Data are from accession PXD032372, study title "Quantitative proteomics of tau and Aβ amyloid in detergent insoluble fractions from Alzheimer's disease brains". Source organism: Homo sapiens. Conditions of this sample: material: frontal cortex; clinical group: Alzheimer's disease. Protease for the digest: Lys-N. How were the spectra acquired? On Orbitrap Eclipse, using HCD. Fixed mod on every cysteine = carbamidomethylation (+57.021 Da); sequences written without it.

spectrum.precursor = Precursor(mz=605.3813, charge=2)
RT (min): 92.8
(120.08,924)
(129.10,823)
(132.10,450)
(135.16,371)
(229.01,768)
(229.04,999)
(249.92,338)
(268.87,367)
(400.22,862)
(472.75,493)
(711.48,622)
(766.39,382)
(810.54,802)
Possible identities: {"KLGLSLVVPGGGI": "very likely"}
Elemental formula: C56H100N14O15
Share of listed intensity explained: 33%
Source protein: Gamma-soluble NSF attachment protein (NAPG, Q99747)
Protein positions: 268-280
Order not fixed by the main ion series: K1-V7, P9-G12
Fragment ions: y1 at 132.10, y5 at 400.22, b7 at 711.48, b8 at 810.54